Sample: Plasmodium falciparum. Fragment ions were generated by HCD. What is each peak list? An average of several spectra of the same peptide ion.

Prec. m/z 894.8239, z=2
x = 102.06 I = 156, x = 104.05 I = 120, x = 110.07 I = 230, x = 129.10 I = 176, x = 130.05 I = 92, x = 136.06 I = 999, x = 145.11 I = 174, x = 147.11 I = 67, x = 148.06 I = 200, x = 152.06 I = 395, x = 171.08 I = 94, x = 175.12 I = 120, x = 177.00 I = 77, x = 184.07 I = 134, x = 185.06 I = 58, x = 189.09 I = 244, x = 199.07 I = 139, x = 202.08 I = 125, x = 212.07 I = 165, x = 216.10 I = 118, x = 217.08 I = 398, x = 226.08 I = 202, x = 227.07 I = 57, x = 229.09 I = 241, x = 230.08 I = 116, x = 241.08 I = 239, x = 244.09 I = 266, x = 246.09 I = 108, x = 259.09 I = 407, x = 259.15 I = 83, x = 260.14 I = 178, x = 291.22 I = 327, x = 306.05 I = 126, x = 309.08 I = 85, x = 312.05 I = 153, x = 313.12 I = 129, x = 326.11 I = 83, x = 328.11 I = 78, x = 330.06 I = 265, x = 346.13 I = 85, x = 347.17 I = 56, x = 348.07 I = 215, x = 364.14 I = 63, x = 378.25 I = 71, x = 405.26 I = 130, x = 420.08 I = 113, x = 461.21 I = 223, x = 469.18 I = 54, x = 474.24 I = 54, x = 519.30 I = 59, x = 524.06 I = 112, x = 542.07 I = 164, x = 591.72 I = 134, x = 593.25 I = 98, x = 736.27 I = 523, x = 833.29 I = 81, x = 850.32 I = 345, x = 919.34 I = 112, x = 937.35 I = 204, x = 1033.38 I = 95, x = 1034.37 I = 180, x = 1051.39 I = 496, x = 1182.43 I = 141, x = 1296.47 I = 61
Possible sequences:
#1 (+144.10)-DSNC(+57.02)DNSNMNESEE	99%
PTMs: an iTRAQ 4-plex tag on the N-terminus and carbamidomethylation on C4
Formula: C62[13C]3H101N20[15N]O34S2
Bonds covered: 11 of 13
Order not fixed by the main ion series: C4-D5, S12-E13
Fragment matches:
* 102.06 = Imm-E
* 104.05 = Imm-M
* 130.05 = y1-H2O+
* 145.11 = intact tag
* 148.06 = y1+
* 259.09 = y2-H2O+
* 260.14 = b1+
* 346.13 = y3-H2O+
* 347.17 = b2+
* 364.14 = y3+
* 461.21 = b3+
* 736.27 = b5+
* 833.29 = b6-NH3+
* 850.32 = b6+
* 919.34 = b7-H2O+
* 937.35 = b7+
* 1033.38 = b8-H2O+
* 1034.37 = b8-NH3+
* 1051.39 = b8+
* 1182.43 = b9+
* 1296.47 = b10+